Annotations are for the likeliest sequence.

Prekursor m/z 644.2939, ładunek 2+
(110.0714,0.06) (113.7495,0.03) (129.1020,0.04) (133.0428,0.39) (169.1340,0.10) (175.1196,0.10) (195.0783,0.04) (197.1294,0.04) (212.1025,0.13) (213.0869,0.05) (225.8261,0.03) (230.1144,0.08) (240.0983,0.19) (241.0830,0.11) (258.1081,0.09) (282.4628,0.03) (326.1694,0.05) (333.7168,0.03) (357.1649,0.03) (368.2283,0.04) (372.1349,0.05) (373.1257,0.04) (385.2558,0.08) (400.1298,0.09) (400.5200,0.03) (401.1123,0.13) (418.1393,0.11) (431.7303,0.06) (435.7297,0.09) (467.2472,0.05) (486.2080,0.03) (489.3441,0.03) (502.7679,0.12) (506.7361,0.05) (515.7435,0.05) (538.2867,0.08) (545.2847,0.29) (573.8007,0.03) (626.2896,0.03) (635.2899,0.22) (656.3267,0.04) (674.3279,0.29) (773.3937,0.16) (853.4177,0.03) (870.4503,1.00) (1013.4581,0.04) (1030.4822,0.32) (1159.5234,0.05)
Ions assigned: 175.1196 -> y(1) +R | 385.2558 -> y(3) +PL | 545.2847 -> y(4) +C[Carbamidomethyl] | 674.3279 -> y(5) +E | 773.3937 -> y(6) +V | 870.4503 -> y(7) +P | 435.7297 -> y(7)^2+ | 1030.4822 -> y(8) +C[Carbamidomethyl] | 515.7435 -> y(8)^2+ | 1159.5234 -> y(9) +E | 258.1081 -> b(2) +QE | 418.1393 -> b(3) +C[Carbamidomethyl] | 368.2283 -> y(3)-NH3 | 853.4177 -> y(7)-NH3 | 1013.4581 -> y(8)-NH3 | 506.7361 -> y(8)-H2O^2+ | 240.0983 -> b(2)-H2O | 241.0830 -> b(2)-NH3 | 400.1298 -> b(3)-H2O | 401.1123 -> b(3)-NH3 | 230.1144 -> a(2) | 635.2899 -> precursor-H2O^2+ | 169.1340 -> int(PV-CO) | 197.1294 -> int(PV) | 326.1694 -> int(PVE) | 133.0428 -> immonium C(cam)
Call: QEC[Carbamidomethyl]PVEC[Carbamidomethyl]PLR (confidence 0.99)
Error: -1.2 ppm
Matched intensity: 80%
From protein: Histone-lysine N-methyltransferase SETD5 (Setd5, Q5XJV7)
Species: Mus musculus
Residues whose order the peaks leave open: P8-L9

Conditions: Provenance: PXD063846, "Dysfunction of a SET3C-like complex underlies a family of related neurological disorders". The sample was prepared from Mus musculus. Recorded for this sample: strain: Flp-In T-REx 293; material: cells; genotype: TBLR1 knockout; treatment: bait: wild-type TBLR1-mCherry. Proteins were cut into peptides with trypsin. Fragmentation mode: HCD.